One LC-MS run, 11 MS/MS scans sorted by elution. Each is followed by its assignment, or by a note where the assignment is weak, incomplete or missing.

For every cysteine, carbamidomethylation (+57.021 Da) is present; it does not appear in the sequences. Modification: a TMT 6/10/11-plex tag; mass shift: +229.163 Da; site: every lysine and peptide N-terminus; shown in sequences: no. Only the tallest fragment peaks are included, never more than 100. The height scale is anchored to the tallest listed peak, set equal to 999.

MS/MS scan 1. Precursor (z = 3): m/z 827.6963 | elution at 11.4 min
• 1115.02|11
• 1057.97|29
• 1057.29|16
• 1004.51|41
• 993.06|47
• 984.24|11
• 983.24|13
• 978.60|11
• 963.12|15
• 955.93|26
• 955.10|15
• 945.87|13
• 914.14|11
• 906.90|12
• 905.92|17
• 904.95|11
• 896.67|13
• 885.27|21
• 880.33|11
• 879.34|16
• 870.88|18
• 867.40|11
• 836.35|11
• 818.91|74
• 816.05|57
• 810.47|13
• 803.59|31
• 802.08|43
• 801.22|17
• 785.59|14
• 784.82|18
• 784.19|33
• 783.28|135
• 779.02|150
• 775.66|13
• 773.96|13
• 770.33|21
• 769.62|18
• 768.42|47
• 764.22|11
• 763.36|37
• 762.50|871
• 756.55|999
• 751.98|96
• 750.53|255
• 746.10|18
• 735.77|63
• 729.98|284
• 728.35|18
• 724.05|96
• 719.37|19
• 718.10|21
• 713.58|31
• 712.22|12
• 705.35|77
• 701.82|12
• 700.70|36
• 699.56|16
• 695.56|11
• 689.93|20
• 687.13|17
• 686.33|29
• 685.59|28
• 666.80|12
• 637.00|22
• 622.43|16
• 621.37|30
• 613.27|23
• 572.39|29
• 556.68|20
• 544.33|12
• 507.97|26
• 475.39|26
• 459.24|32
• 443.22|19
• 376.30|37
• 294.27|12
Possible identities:
  NDKS[Phospho]EEEQS[Phospho]SSS[Phospho]VK	0.20
  NDKS[Phospho]EEEQSSS[Phospho]S[Phospho]VK	0.15
  NDKS[Phospho]EEEQSS[Phospho]SS[Phospho]VK	0.15
  NDKS[Phospho]EEEQS[Phospho]SS[Phospho]SVK	0.10
Labelled peaks for the first candidate: {"b13-H3PO4(2+)": 1004.51, "y1": 376.30, "b2": 459.24, "b6-H3PO4(2+)": 572.39, "b5-H3PO4(2+)": 507.97, "y2": 475.39, "b7-H3PO4(2+)": 637.00}

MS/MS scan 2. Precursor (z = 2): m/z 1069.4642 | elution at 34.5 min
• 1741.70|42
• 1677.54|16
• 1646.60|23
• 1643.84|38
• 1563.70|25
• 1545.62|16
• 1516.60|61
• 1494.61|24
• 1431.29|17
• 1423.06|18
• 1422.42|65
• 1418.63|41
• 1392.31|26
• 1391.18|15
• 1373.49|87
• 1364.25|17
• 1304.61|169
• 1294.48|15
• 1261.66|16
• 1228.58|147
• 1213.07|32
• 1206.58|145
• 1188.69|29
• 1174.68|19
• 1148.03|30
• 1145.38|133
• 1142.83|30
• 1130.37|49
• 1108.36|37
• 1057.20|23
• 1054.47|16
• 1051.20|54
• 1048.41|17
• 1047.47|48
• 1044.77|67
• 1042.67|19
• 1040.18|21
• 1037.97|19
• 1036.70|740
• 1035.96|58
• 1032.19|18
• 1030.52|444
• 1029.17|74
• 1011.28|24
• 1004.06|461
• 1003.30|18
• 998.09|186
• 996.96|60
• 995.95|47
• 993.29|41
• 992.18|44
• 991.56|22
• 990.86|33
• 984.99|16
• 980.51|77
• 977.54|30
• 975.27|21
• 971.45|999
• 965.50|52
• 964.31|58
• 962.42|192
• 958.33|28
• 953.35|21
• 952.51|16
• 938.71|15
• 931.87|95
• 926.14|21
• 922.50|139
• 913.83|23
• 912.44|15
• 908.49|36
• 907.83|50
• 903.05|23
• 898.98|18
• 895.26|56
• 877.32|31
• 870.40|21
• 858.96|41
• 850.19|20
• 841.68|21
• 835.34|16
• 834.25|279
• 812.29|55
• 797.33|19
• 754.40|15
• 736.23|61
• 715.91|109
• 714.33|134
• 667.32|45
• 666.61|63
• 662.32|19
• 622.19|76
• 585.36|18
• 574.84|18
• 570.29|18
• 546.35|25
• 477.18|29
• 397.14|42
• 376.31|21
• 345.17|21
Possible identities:
  S[Phospho]PQPDPVDT[Phospho]PAS[Phospho]TK	0.95
  S[Phospho]PQPDPVDT[Phospho]PAST[Phospho]K	0.05
Precursor error: -2.3 ppm; Bonds covered: 9 of 13; Protein: Proliferation marker protein Ki-67 (MKI67, P46013); Residues: 2344-2357; Protein's organism: Homo sapiens
Labelled peaks for the first candidate: {"b7": 1030.52, "b5": 834.25, "y9": 1304.61, "b9-H3PO4": 1228.58, "y9-H3PO4": 1206.58, "y5-H3PO4": 714.33, "b8": 1145.38, "b3": 622.19, "b5-H3PO4": 736.23, "y11": 1516.60, "y6-H3PO4": 895.26, "y5": 812.29, "b8-H3PO4": 1047.47, "y13": 1741.70, "b1": 397.14, "y11-H3PO4": 1418.63, "y13-H3PO4": 1643.84, "y7": 1108.36, "y2": 477.18, "y3-H3PO4": 546.35, "b12-H3PO4": 1563.70, "b11": 1494.61, "y6-H2O": 975.27, "y1": 376.31, "b8-H3PO4 iso1": 1048.41, "b5 iso1": 835.34}

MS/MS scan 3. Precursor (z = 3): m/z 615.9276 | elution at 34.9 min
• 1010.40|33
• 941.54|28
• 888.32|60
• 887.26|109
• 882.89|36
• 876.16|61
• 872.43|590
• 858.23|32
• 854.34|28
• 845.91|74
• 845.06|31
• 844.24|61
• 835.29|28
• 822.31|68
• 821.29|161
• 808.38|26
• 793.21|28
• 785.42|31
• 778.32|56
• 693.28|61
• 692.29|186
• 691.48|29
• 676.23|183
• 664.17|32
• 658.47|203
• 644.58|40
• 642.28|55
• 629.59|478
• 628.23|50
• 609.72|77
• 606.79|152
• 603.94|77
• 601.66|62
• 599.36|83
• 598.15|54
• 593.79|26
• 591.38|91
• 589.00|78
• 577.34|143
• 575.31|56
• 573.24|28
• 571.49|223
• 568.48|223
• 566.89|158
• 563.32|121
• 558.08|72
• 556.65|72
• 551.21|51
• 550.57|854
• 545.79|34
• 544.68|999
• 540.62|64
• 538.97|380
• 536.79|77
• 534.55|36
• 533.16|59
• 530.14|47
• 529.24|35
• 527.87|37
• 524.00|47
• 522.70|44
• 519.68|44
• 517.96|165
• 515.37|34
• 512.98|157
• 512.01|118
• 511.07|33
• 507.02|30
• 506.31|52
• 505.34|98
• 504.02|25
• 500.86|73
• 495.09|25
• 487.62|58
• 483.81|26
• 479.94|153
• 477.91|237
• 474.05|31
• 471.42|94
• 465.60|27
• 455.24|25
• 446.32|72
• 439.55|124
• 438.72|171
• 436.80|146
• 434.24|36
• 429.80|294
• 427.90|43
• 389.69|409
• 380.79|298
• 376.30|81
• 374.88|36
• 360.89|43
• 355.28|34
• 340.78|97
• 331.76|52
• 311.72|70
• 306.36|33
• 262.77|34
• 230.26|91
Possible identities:
  S[Phospho]RS[Phospho]SS[Phospho]PVTELASR	0.75
  S[Phospho]RSS[Phospho]S[Phospho]PVTELASR	0.10
  SRS[Phospho]S[Phospho]S[Phospho]PVTELASR	0.10
Protein: Serine/arginine repetitive matrix protein 2 (SRRM2, Q9UQ35); Residues: 1099-1111; Protein's organism: Homo sapiens
Labelled peaks for the first candidate: {"y8": 872.43, "y6 or y12-H3PO4(2+)": 676.23, "b5-H3PO4(2+)": 438.72, "y8(2+)": 436.80, "y9-H3PO4(2+)": 471.42, "y4": 446.32, "y5": 575.31, "y9-H3PO4": 941.54, "b2-H3PO4": 455.24}

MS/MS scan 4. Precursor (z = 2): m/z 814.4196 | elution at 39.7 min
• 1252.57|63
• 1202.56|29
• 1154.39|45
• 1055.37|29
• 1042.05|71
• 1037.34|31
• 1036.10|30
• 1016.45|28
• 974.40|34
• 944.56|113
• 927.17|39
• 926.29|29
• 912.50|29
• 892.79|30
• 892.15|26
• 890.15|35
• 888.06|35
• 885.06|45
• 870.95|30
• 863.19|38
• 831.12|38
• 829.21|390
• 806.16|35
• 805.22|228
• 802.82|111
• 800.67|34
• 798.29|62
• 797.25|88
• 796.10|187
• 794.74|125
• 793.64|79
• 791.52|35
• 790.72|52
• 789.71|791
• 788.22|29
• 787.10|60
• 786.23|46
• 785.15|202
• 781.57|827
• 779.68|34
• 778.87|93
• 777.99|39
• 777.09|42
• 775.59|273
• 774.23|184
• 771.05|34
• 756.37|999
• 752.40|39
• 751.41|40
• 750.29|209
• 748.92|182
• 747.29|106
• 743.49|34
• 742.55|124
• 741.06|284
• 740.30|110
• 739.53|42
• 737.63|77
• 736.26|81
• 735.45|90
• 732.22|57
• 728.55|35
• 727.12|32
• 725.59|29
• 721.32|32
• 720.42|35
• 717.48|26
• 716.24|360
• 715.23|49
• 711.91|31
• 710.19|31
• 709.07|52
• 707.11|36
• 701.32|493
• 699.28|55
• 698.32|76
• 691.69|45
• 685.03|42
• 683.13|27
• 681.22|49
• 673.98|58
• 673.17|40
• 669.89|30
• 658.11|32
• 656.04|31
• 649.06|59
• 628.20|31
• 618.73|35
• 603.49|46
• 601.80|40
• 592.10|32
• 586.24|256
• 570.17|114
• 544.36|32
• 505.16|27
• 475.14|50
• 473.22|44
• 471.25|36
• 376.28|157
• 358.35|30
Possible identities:
  AGIDSSS[Phospho]PEVK	0.65
  AGIDSS[Phospho]SPEVK	0.30
Protein: Poly(rC)-binding protein 1 (PCBP1, Q15365); Residues: 258-268; Protein's organism: Homo sapiens
Labelled peaks for the first candidate: {"y4": 701.32, "b7-H3PO4": 829.21, "b4": 586.24, "precursor-H2O(2+)": 805.22, "y1": 376.28, "y8-H2O(2+)": 570.17, "y7-H3PO4": 944.56, "y2": 475.14, "b10-H3PO4": 1154.39, "b5": 673.17, "b3": 471.25, "b9-H3PO4": 1055.37, "b8-H3PO4": 926.29}

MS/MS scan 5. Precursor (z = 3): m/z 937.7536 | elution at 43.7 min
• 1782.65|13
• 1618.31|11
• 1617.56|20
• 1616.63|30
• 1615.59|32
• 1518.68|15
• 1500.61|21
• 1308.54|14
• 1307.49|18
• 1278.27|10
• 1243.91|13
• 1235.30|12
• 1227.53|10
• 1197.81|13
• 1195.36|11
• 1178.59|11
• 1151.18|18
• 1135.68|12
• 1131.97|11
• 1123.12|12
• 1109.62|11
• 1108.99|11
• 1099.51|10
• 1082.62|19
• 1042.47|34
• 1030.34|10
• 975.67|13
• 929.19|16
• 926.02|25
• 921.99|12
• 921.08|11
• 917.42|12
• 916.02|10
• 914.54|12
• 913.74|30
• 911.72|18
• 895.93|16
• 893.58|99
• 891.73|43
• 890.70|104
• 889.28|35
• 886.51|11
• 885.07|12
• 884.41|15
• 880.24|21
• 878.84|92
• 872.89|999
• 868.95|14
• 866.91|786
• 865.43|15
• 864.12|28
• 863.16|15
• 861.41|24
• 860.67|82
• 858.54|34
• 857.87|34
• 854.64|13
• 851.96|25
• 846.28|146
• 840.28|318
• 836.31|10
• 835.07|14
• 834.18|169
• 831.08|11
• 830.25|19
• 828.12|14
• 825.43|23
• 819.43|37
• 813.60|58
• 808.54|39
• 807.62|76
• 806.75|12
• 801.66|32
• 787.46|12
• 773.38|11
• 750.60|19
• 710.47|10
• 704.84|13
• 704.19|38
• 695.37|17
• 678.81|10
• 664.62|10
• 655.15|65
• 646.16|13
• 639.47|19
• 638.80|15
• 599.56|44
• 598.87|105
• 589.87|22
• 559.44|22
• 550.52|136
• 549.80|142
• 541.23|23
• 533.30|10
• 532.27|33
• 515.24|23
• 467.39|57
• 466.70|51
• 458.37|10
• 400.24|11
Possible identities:
  TS[Phospho]SKES[Phospho]S[Phospho]PIPS[Phospho]PTSDRK	0.30
  TS[Phospho]S[Phospho]KESS[Phospho]PIPS[Phospho]PTSDRK	0.25
  TSS[Phospho]KES[Phospho]S[Phospho]PIPS[Phospho]PTSDRK	0.10
  T[Phospho]SS[Phospho]KESS[Phospho]PIPS[Phospho]PTSDRK	0.10
Labelled peaks for the first candidate: {"y8-H3PO4(2+)": 549.80, "y7(2+)": 550.52, "y8(2+)": 598.87, "y6(2+)": 466.70, "y10(2+)": 704.19, "y2": 532.27, "b9": 1615.59, "b9 iso1": 1616.63, "y8-H2O(2+)": 589.87, "y2 iso1": 533.30}

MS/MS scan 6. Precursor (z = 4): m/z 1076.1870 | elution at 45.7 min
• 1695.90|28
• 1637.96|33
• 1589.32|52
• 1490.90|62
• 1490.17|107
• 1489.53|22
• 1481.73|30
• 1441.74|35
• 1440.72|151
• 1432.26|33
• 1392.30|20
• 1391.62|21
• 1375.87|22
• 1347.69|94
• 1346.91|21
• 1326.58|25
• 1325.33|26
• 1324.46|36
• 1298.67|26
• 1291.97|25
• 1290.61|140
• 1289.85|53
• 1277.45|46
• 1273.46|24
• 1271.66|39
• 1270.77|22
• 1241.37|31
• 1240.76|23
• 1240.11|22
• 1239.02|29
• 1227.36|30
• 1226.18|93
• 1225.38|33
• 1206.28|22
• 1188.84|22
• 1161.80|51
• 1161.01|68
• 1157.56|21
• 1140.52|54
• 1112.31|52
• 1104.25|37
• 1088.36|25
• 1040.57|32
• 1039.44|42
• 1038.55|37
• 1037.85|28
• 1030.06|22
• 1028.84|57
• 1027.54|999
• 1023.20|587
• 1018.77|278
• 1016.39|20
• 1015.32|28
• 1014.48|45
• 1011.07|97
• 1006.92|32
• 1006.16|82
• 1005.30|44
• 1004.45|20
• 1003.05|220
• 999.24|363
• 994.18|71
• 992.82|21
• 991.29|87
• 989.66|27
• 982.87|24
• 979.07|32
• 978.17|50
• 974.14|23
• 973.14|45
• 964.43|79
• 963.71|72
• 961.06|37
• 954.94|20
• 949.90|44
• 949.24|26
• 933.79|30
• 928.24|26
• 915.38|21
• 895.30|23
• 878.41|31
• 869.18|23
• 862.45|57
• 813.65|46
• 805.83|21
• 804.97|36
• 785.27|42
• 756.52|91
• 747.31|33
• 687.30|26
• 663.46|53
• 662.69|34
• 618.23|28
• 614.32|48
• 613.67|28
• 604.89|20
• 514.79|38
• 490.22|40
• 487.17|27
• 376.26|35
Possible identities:
  EQPEMEDANS[Phospho]EKS[Phospho]INEENGEVS[Phospho]EDQS[Phospho]QNK	0.90
Precursor error: -2.4 ppm; Bonds covered: 8 of 28; Protein: Serine/threonine-protein kinase PRP4 homolog (PRP4K, Q13523); Residues: 11-39; Protein's organism: Homo sapiens
Labelled peaks: {"y11-H3PO4(2+)": 756.52, "y14(2+)": 991.29, "b15(2+)": 1161.01, "y2": 490.22, "y8": 1324.46, "y1": 376.26, "y3": 618.23, "y4-H3PO4": 687.30, "y8 iso1": 1325.33, "b7": 1088.36, "b19-H3PO4(2+)": 1326.58, "b9": 1273.46, "y7": 1157.56}

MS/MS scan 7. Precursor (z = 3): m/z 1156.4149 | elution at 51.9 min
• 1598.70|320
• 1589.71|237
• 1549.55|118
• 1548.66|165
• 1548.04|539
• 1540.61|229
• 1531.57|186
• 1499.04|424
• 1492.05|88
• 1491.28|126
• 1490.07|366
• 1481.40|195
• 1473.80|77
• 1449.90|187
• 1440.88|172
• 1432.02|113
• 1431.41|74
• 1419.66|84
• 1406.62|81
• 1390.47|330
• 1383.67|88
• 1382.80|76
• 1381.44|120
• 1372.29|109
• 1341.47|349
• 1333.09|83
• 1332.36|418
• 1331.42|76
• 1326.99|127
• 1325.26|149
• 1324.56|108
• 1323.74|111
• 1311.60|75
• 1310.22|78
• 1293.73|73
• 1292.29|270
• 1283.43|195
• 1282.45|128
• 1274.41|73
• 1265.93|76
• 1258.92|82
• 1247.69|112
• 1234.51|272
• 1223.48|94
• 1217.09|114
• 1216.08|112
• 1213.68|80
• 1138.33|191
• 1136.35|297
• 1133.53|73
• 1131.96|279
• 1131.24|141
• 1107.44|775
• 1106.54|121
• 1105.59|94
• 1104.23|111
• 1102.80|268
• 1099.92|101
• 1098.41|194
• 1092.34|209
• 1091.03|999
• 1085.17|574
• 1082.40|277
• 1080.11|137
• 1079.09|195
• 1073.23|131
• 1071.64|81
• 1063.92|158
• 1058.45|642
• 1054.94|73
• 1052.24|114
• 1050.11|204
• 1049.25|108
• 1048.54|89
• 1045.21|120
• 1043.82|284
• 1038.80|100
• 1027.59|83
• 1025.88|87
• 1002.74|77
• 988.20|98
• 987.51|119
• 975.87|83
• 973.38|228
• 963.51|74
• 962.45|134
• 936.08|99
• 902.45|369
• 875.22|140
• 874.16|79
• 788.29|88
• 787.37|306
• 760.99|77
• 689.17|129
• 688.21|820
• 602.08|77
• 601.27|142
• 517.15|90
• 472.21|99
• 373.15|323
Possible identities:
  VTS[Phospho]PSS[Phospho]S[Phospho]SS[Phospho]SSSSDSESDDEADVSEVTPR	0.10
  VTS[Phospho]PSS[Phospho]SS[Phospho]S[Phospho]SSSSDSESDDEADVSEVTPR	0.05
  VTSPSSS[Phospho]S[Phospho]S[Phospho]SSSSDS[Phospho]ESDDEADVSEVTPR	0.05
  VTS[Phospho]PSS[Phospho]S[Phospho]S[Phospho]SSSSSDSESDDEADVSEVTPR	0.05
Labelled peaks for the first candidate: {"y6": 688.21, "b26(2+)": 1548.04, "y12": 1332.36, "y8": 902.45, "b23(2+)": 1390.47, "y3": 373.15, "b27(2+)": 1598.70, "y7": 787.37, "b21-H3PO4(2+)": 1234.51, "b27-H2O(2+)": 1589.71, "y9": 973.38, "y20(2+)": 1050.11, "b21(2+)": 1283.43, "y14": 1548.66, "y5": 601.27, "y6 iso1": 689.17, "y4": 472.21, "y7 iso1": 788.29, "y13": 1419.66, "b16-H3PO4(2+)": 975.87, "y21(2+)": 1133.53, "b21-H2O(2+)": 1274.41}

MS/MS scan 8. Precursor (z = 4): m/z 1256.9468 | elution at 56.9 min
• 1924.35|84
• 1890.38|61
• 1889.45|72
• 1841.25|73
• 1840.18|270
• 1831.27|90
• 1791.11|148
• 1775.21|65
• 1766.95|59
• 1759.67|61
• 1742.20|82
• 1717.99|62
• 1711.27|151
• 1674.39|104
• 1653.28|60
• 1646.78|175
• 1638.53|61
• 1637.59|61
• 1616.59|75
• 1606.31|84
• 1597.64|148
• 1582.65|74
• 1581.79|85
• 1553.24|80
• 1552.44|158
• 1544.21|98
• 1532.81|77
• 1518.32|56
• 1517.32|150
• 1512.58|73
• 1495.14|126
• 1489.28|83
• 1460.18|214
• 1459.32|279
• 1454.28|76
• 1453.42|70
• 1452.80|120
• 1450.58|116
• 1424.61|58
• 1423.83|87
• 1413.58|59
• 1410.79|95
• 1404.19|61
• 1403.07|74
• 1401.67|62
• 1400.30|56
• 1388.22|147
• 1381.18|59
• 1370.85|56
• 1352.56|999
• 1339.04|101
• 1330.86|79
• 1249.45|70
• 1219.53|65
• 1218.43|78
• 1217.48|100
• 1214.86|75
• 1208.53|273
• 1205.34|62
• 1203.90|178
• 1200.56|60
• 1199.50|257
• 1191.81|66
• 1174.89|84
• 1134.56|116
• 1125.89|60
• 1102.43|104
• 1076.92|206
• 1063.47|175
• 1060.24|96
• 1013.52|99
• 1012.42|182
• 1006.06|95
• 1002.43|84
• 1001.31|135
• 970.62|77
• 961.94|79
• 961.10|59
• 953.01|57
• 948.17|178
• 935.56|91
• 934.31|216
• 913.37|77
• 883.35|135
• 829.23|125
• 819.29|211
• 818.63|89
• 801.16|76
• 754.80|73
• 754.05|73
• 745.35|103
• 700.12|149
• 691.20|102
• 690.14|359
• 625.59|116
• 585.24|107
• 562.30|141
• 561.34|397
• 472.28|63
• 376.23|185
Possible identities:
  EILDEGDTDS[Phospho]NT[Phospho]DQDAGS[Phospho]S[Phospho]EEDEEEEEEEGEEDEEGQK	0.75
  EILDEGDT[Phospho]DS[Phospho]NTDQDAGS[Phospho]S[Phospho]EEDEEEEEEEGEEDEEGQK	0.10
Protein: Pre-mRNA-splicing factor CWC22 homolog (CWC22, Q9HCG8); Residues: 404-441; Protein's organism: Homo sapiens
Labelled peaks for the first candidate: {"y3": 561.34, "y4": 690.14, "y22(2+)": 1459.32, "y6": 934.31, "y5": 819.29, "y16(2+)": 1076.92, "y1": 376.23, "y15(2+)": 1012.42, "y7": 1063.47, "y24(2+)": 1552.44, "b24-H3PO4(2+)": 1517.32, "b4": 700.12, "b22-H3PO4(2+)": 1388.22, "y3 iso1": 562.30, "y13(2+)": 883.35, "b7": 1001.31, "b5": 829.23, "b23-H3PO4(2+)": 1452.80, "y17(2+)": 1134.56, "b3": 585.24, "b8": 1102.43, "y4 iso1": 691.20, "b9": 1217.48, "y12(2+)": 818.63, "b7 iso1": 1002.43, "b9 iso1": 1218.43, "y9": 1249.45, "b28-H3PO4(2+)": 1775.21, "b2": 472.28, "b27(2+)": 1759.67}

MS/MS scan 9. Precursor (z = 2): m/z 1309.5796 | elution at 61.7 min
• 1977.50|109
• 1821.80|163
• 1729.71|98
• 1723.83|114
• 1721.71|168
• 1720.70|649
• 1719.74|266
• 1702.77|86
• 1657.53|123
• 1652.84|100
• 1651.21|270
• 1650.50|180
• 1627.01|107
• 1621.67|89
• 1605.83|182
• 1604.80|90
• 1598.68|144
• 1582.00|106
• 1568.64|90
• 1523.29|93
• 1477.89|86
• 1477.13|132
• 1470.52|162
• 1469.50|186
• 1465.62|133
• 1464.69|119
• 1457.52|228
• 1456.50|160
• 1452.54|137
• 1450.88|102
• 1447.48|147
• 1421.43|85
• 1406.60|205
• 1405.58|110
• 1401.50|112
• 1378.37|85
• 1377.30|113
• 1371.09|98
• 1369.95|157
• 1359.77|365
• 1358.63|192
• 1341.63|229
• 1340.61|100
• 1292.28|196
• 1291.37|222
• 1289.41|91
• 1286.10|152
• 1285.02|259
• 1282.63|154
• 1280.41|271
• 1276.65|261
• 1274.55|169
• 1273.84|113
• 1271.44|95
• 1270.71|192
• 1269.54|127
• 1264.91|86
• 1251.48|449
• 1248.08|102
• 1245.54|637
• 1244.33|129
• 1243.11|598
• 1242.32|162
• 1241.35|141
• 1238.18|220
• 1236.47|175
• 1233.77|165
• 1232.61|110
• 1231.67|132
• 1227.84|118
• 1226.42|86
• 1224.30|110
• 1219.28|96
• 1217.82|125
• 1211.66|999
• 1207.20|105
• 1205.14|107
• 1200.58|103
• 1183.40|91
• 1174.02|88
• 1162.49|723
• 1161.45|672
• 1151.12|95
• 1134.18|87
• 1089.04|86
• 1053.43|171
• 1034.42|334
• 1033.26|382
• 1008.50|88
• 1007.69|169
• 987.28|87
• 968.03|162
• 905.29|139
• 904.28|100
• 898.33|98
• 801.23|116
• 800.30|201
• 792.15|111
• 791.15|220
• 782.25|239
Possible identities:
  EESSELEQPFAQDTSS[Phospho]VGPDR isolated at M+1	0.30
  EESSELEQPFAQDTS[Phospho]SVGPDR isolated at M+1	0.30
  EESSELEQPFAQDT[Phospho]SSVGPDR isolated at M+1	0.15
Labelled peaks for the first candidate: {"b8": 1161.45, "b7": 1033.26, "y12": 1359.77, "b13": 1719.74, "b5": 791.15, "y8-H3PO4": 800.30, "y13-H3PO4": 1358.63, "y13": 1456.50, "b9-NH3": 1241.35, "y8-H3PO4 iso1": 801.23, "b5 iso1": 792.15, "b10": 1405.58, "b6": 904.28, "y8": 898.33, "b12": 1604.80, "b13-NH3": 1702.77}

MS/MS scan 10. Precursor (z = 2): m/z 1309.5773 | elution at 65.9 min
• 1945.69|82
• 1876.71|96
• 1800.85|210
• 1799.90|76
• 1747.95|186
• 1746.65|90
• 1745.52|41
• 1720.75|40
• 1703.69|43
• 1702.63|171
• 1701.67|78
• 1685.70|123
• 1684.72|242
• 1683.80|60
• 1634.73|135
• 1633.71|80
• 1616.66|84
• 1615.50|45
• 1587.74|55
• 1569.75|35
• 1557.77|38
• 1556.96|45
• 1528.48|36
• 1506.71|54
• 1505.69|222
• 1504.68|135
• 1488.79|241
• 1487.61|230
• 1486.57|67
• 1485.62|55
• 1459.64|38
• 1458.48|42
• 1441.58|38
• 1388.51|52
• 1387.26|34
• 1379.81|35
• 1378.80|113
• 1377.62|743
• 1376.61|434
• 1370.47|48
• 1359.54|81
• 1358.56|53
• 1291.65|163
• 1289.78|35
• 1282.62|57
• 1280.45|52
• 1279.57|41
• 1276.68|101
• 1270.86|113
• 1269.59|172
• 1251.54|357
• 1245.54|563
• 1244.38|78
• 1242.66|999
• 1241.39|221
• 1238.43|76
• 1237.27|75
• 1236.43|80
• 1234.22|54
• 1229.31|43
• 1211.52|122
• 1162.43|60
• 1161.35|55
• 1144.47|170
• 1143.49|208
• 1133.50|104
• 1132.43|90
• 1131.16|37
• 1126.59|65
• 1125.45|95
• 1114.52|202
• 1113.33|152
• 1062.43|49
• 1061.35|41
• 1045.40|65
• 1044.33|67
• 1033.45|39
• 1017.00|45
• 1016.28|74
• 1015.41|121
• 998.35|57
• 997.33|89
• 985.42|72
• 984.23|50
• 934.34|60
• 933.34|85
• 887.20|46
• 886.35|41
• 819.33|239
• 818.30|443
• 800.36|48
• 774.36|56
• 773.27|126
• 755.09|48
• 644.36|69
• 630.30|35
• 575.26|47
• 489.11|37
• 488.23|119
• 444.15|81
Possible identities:
  EESS[Phospho]ELEQPFAQDTSSVGPDR isolated at M+1	0.85
  EES[Phospho]SELEQPFAQDTSSVGPDR isolated at M+1	0.10
  EESS[Phospho]ELEQ[Deamidated]PFAQDTSSVGPDR	0.05
Bonds covered: 13 of 20
Labelled peaks for the first candidate: {"y8": 818.30, "y13": 1376.61, "b12": 1684.72, "y14-NH3 iso1": 1488.79, "y8 iso1": 819.33, "y14-NH3": 1487.61, "b8": 1241.39, "b8-H3PO4": 1143.49, "y11-H2O": 1114.52, "b8-H3PO4 iso1": 1144.47, "b7": 1113.33, "y14": 1504.68, "b5-H3PO4": 773.27, "b12 iso1": 1685.70, "b7-H3PO4": 1015.41, "b2": 488.23, "y16": 1746.65, "y11": 1132.43, "y9": 933.34, "y15-NH3": 1616.66, "y4": 444.15, "y13-NH3": 1359.54, "y15": 1633.71, "b13-H3PO4": 1701.67, "b7-H3PO4 iso1": 1016.28, "b4-H3PO4": 644.36, "y10-NH3": 1044.33, "y14-H2O": 1486.57, "y9 iso1": 934.34, "b5-H3PO4 iso1": 774.36, "b10": 1485.62, "y13-H2O": 1358.56, "b6": 984.23, "y8-H2O": 800.36, "b3": 575.26, "y10": 1061.35, "b6-H3PO4": 886.35, "y12": 1279.57, "b2 iso1": 489.11, "y6": 630.30}

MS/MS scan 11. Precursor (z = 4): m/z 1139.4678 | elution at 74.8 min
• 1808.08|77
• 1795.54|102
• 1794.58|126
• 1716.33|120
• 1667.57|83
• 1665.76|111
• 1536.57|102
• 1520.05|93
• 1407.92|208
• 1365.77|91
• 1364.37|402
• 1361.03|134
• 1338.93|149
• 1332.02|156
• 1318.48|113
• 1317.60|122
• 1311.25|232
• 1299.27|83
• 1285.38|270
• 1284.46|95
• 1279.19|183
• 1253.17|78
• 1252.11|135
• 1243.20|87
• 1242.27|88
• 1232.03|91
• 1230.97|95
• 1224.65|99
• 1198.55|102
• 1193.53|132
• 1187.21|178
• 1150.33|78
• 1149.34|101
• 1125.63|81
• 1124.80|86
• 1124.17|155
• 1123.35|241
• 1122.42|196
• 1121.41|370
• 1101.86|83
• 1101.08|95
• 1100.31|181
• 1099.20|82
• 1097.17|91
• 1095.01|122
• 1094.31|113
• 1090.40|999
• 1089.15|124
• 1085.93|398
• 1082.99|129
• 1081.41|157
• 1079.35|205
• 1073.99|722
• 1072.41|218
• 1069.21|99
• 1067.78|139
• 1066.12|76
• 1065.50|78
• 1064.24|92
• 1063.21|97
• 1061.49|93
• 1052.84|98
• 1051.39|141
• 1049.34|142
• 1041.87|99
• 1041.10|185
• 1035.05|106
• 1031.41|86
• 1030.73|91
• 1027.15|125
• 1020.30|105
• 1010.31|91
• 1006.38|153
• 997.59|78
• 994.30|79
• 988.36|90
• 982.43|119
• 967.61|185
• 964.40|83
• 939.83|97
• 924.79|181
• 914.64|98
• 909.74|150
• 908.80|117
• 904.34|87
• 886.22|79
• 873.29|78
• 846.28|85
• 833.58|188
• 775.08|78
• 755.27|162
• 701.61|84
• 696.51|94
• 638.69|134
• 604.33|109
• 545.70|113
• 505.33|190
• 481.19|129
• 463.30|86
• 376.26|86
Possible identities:
  LDNEDGFEEEEEEEEEMT[Phospho]DES[Phospho]EEDGEEKVEK isolated at M+1	0.99
Bonds covered: 15 of 30; Protein: Claspin (CLSPN, Q9HAW4); Residues: 622-652; Protein's organism: Homo sapiens
Labelled peaks: {"y5": 1090.40, "y14(2+)": 1121.41, "y27(3+)": 1285.38, "y2": 505.33, "y15(2+)": 1187.21, "b13": 1794.58, "b15(2+)": 1027.15, "b12": 1665.76, "y3": 604.33, "b7": 1020.30, "b18-H3PO4(2+)": 1198.55, "b11": 1536.57, "b13 iso1": 1795.54, "b8": 1149.34, "y8(2+)": 696.51, "y1": 376.26, "b6": 873.29, "b8 iso1": 1150.33}

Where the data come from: Organism(s): Homo sapiens. Sample conditions: strain: HEK293T; material: cells; extract: phosphopeptide enrichment (Fe-NTA); fraction: 2. Proteolytic enzyme: trypsin. For these measurements the instrument was Orbitrap Fusion Lumos and fragmentation was done by CID. Fragments were measured at unit resolution, so match them within 0.5 m/z.